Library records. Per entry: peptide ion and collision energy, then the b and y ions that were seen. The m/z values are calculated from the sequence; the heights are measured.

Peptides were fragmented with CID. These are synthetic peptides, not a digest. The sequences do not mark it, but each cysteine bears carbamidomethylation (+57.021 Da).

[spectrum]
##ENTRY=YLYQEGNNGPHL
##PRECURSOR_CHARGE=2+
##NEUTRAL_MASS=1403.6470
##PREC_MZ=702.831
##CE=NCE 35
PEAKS
(269.161,6%) [y2] (277.155,22%) [b2] (326.164,1%) [y6^2]
(366.214,7%) [y3] (419.196,1%) [y8^2] (423.235,24%) [y4]
(440.218,15%) [b3] (483.225,4%) [y9^2] (537.278,12%) [y5]
(564.757,100%) [y10^2] (568.277,15%) [b4] (621.299,4%) [y11^2]
(637.283,11%) [b11^2] (651.321,9%) [y6] (708.342,27%) [y7]
(754.341,2%) [b6] (837.385,58%) [y8] (868.384,3%) [b7]
(965.444,41%) [y9] (982.427,6%) [b8] (1039.448,3%) [b9]
(1128.507,39%) [y10] (1241.591,1%) [y11] (1273.560,1%) [b11]

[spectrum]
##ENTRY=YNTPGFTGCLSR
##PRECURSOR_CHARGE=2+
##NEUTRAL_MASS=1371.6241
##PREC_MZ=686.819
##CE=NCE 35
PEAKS
(262.151,4%) [y2] (278.114,20%) [b2] (347.171,1%) [y6^2]
(375.235,2%) [y3] (379.161,27%) [b3] (449.216,1%) [y8^2]
(476.214,1%) [b4] (497.742,33%) [y9^2] (533.235,1%) [b5]
(535.266,2%) [y4] (548.266,47%) [y10^2] (592.287,10%) [y5]
(605.288,2%) [y11^2] (693.335,10%) [y6] (781.352,3%) [b7]
(838.373,1%) [b8] (840.403,5%) [y7] (897.425,7%) [y8]
(994.477,100%) [y9] (998.404,3%) [b9] (1095.525,15%) [y10]
(1111.488,2%) [b10] (1198.520,2%) [b11] (1209.568,1%) [y11]

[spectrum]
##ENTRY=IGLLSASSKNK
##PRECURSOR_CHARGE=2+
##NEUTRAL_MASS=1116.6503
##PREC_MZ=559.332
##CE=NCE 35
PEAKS
(171.113,3%) [b2] (261.156,9%) [y2] (282.161,1%) [y5^2]
(284.197,36%) [b3] (317.680,1%) [y6^2] (361.196,3%) [y7^2]
(389.251,4%) [y3] (397.281,8%) [b4] (417.738,17%) [y8^2]
(429.258,1%) [b9^2] (474.280,35%) [y9^2] (476.283,10%) [y4]
(484.313,4%) [b5] (486.280,1%) [b10^2] (502.790,53%) [y10^2]
(563.315,1%) [y5] (634.352,35%) [y6] (642.382,1%) [b7]
(721.384,100%) [y7] (729.414,1%) [b8] (834.468,37%) [y8]
(857.509,8%) [b9] (947.552,3%) [y9] (971.552,9%) [b10]
(1004.573,3%) [y10]

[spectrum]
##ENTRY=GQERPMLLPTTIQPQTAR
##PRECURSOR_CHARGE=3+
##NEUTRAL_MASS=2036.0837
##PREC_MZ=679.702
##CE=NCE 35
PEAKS
(246.156,1%) [y2] (286.661,6%) [y5^2] (315.130,1%) [b3]
(347.204,3%) [y3] (350.166,1%) [b6^2] (350.690,3%) [y6^2]
(406.708,2%) [b7^2] (407.233,2%) [y7^2] (457.756,4%) [y8^2]
(463.250,32%) [b8^2] (471.231,3%) [b4] (475.262,2%) [y4]
(508.280,1%) [y9^2] (511.776,3%) [b9^2] (556.807,85%) [y10^2]
(562.300,11%) [b10^2] (568.284,1%) [b5] (572.315,84%) [y5]
(612.824,25%) [b11^2] (613.349,25%) [y11^2] (669.366,43%) [b12^2]
(669.891,43%) [y12^2] (699.324,2%) [b6] (700.374,47%) [y6]
(733.395,100%) [b13^2] (735.411,1%) [y13^2] (781.922,1%) [b14^2]
(812.408,9%) [b7] (813.458,19%) [y7] (845.951,5%) [b15^2]
(861.988,1%) [y15^2] (896.475,5%) [b16^2] (914.505,6%) [y8]
(925.492,67%) [b8] (926.509,31%) [y16^2] (931.993,4%) [b17^2]
(1015.553,3%) [y9] (1022.545,1%) [b9] (1112.606,10%) [y10]
(1123.593,4%) [b10] (1224.641,1%) [b11] (1225.690,1%) [y11]
(1337.725,1%) [b12] (1338.774,1%) [y12] (1465.783,1%) [b13]

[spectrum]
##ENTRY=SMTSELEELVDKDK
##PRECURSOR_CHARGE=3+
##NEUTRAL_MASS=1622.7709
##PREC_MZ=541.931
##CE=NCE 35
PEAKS
(195.621,1%) [y3^2] (219.080,6%) [b2] (253.134,1%) [y4^2]
(262.140,1%) [y2] (302.669,1%) [y5^2] (320.127,1%) [b3]
(359.211,1%) [y6^2] (390.235,1%) [y3] (407.159,1%) [b4]
(423.732,1%) [y7^2] (488.253,1%) [y8^2] (505.262,1%) [y4]
(536.202,45%) [b5] (544.795,1%) [y9^2] (604.330,1%) [y5]
(609.317,1%) [y10^2] (649.286,1%) [b6] (652.833,10%) [y11^2]
(681.826,1%) [b12^2] (703.357,100%) [y12^2] (717.414,1%) [y6]
(768.877,2%) [y13^2] (778.329,1%) [b7] (846.457,1%) [y7]
(907.371,1%) [b8] (1020.455,1%) [b9] (1088.583,1%) [y9]
(1217.626,1%) [y10] (1234.551,1%) [b11]

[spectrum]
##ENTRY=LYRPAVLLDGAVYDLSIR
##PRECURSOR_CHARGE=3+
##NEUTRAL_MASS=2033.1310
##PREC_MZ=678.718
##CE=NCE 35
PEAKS
(217.132,1%) [b3^2] (288.203,15%) [y2] (301.176,1%) [b5^2]
(302.177,1%) [y5^2] (375.235,18%) [y3] (407.253,2%) [b7^2]
(433.243,6%) [y7^2] (433.256,6%) [b3] (463.795,7%) [b8^2]
(488.319,25%) [y4] (497.272,5%) [y9^2] (530.309,1%) [b4]
(549.819,9%) [b10^2] (585.338,44%) [b11^2] (601.346,4%) [b5]
(603.346,33%) [y5] (611.327,23%) [y11^2] (634.872,100%) [b12^2]
(667.869,3%) [y12^2] (700.414,3%) [b6] (716.403,44%) [b13^2]
(717.404,10%) [y13^2] (752.922,1%) [y14^2] (766.409,61%) [y6]
(801.448,2%) [y15^2] (813.498,5%) [b7] (865.478,20%) [y7]
(879.499,2%) [y16^2] (926.582,3%) [b8] (930.517,16%) [b17^2]
(936.515,3%) [y8] (961.031,1%) [y17^2] (993.536,6%) [y9]
(1041.609,6%) [b9] (1098.631,1%) [b10] (1108.563,4%) [y10]
(1169.668,2%) [b11] (1221.647,1%) [y11] (1268.736,1%) [b12]

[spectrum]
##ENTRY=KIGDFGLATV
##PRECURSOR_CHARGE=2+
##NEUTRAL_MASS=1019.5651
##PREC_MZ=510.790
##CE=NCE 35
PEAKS
(219.134,53%) [y2] (242.186,3%) [b2] (281.155,1%) [b5^2]
(290.171,14%) [y3] (299.208,2%) [b3] (366.208,1%) [b7^2]
(401.727,2%) [b8^2] (403.255,2%) [y4] (414.235,17%) [b4]
(452.250,70%) [b9^2] (460.277,8%) [y5] (561.303,15%) [b5]
(607.345,13%) [y6] (618.325,5%) [b6] (722.372,2%) [y7]
(731.409,38%) [b7] (779.393,7%) [y8] (802.446,100%) [b8]
(892.477,1%) [y9] (903.493,35%) [b9]